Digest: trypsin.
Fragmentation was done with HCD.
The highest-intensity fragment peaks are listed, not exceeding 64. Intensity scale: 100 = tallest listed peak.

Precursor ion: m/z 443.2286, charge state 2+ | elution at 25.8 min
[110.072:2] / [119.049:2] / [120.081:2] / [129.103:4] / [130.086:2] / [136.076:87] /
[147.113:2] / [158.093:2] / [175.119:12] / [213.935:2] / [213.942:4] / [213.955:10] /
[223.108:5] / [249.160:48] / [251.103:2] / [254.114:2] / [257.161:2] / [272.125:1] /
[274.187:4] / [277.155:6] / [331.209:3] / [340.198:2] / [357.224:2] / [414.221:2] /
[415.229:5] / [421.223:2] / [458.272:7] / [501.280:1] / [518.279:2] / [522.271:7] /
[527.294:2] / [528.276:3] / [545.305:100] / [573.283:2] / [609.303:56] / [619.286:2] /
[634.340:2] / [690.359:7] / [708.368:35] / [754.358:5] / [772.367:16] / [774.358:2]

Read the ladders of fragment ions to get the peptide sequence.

Precursor neutral mass is 884.443 Da (m/z 443.2286, charge state 2+).

From a start of water plus a proton (19.018), the y ions read from the C-terminal end:
y1 175.119: +156.101 = R
y2 274.187: +99.068 = V
y3 421.223: +147.036 = M(+15.99)
y4 522.271: +101.048 = T
y5 609.303: +87.032 = S
y6 772.367: +163.064 = Y
From the last y ion up to MH+: 113.08 = L/I

The matched peptide reads LYSTM(ox)VR and has a calculated mass of 884.443 Da. The steps do not tell L from I, so the letters chosen there are not shown by the ladders.

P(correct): 0.99
Fragment ions: [(545.305, "y5-CH4SO"), (136.076, "Y immonium"), (609.303, "y5"), (249.160, "a2"), (708.368, "y6-CH4SO"), (772.367, "y6"), (175.119, "y1"), (522.271, "y4"), (458.272, "y4-CH4SO"), (277.155, "b2"), (223.108, "int. YS-CO"), (754.358, "y6-H2O"), (274.187, "y2"), (251.103, "int. YS"), (257.161, "y2-NH3"), (357.224, "y3-CH4SO"), (421.223, "y3"), (158.093, "y1-NH3")]